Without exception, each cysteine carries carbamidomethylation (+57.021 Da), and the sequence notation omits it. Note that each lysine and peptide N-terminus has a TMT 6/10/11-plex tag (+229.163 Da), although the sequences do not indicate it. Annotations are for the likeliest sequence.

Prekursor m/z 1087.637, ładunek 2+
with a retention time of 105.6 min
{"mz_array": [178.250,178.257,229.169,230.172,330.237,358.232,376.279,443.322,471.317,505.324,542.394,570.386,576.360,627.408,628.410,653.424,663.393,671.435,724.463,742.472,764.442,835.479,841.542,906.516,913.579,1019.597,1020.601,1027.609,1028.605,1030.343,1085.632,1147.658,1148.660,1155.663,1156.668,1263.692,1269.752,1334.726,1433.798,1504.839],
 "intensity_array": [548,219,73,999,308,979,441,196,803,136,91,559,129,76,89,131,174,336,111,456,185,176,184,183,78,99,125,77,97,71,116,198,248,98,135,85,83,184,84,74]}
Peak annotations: {"376.279": "y1", "505.324": "y2", "576.360": "y3", "663.393": "y4", "764.442": "y5", "835.479": "y6", "906.516": "y7", "1019.597": "y8", "1147.658": "y10", "358.232": "b1", "471.317": "b2", "570.386": "b3", "671.435": "b4", "742.472": "b5", "841.542": "b6", "1027.609": "b8", "1155.663": "b10", "653.424": "b4-H2O", "724.463": "b5-H2O", "330.237": "a1", "443.322": "a2", "542.394": "a3", "230.172": "intact tag", "1020.601": "y8 isotope", "1028.605": "b8 isotope", "1148.660": "y10 isotope", "1156.668": "b10 isotope"}
Shortlist: {"QLVTAVADGAIAATSAEK": 0.99}
Modifications: only the fixed ones; Chemical formula: C89[13C]8H166N22[15N]2O31; Calculated monoisotopic mass: 2173.2360 Da; Matched intensity: 81%; Cleavages seen: 15 of 17; Taxon: Desulfitobacterium hafniense; Stretches of unproven order: A7-D8, G9-A10

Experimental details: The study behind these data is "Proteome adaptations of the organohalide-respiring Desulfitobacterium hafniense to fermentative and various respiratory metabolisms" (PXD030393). The sample was prepared from Desulfitobacterium hafniense DCB-2. The sample: strain: DCB-2; material: cells; extract: OFF-Gel peptide fraction; fraction: 02. Protease: trypsin. Fragment spectra were generated by HCD and measured on Orbitrap Fusion Lumos.